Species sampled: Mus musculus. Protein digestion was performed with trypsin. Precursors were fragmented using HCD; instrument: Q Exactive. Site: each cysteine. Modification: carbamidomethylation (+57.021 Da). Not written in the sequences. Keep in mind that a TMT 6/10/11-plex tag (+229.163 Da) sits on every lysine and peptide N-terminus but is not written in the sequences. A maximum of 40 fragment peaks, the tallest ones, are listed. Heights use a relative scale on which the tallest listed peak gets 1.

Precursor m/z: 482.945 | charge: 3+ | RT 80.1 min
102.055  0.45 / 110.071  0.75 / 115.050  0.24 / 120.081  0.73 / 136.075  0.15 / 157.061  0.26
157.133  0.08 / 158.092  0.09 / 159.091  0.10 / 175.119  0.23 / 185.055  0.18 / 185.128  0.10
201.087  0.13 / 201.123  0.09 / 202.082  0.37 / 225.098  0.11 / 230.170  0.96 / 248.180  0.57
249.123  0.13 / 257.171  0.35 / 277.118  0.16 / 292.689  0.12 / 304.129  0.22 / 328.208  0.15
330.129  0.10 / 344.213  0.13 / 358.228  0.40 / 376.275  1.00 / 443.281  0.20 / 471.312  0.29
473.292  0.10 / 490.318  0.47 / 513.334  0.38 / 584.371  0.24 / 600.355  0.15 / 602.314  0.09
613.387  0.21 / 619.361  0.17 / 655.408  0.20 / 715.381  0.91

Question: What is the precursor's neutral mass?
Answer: From (m/z − 1.00728) × 3 we get 1445.813 Da.

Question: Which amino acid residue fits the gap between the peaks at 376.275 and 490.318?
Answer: Gap of 114.043 observed, consistent with residue mass 114.043 for asparagine (N).

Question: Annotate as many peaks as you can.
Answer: y1+ at 376.28, y2+ at 490.32, y3+ at 619.36, b1+ at 358.23, b2+ at 471.31, b3+ at 600.36, b4+ at 715.38, y2-NH3+ at 473.29, imm E at 102.06, tag ion at 230.17

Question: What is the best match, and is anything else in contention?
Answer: QIEDLENK (secure, 99%)

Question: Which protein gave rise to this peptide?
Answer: Thyroid hormone receptor interactor 11 (Trip11, B2RY51), residues 307 to 314.

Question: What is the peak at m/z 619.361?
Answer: Ion y3+ is the peak at m/z 619.361: the last 3 residues (ENK), charge 1+.

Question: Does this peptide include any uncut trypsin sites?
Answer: No missed cleavages.

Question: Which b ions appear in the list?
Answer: b1, b2, b3 and b4.